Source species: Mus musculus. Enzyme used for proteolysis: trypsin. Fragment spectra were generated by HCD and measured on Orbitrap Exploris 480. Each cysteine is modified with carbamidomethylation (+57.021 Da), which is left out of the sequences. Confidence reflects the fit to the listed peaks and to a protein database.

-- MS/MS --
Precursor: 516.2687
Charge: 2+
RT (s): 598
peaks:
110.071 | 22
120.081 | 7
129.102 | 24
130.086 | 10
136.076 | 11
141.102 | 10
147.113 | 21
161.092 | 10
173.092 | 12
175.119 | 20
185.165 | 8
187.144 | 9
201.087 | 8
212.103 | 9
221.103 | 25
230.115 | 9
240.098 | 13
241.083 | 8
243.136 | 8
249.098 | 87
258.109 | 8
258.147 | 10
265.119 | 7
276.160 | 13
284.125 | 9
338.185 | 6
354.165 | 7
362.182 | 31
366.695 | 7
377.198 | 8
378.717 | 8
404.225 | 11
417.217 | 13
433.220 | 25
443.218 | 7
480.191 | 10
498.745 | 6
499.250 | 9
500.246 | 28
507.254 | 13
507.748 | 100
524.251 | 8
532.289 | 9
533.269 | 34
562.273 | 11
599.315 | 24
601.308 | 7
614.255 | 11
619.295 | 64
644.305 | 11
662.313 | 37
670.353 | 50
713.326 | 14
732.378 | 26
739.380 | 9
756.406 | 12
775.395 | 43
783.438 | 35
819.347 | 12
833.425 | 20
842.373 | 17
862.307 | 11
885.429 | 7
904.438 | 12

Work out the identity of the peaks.
147.113 y1+, 500.246 y4+, 599.315 y5+, 670.353 y6+, 783.438 y7+, 249.098 b2+, 362.182 b3+, 433.220 b4+, 532.289 b5+, 885.429 b8+, 443.218 b8++, 129.102 y1-H2O+, 130.086 y1-NH3+, 258.147 y2-H2O+, 601.308 b6-H2O+, 221.103 a2+, 110.071 imm H

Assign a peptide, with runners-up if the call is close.
1) (-17.03)-QHLAVSHEK: high, 99%

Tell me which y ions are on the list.
y1, y4, y5, y6 and y7.

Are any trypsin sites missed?
Missed sites: 0.

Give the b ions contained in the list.
b2, b3, b4, b5 and b8.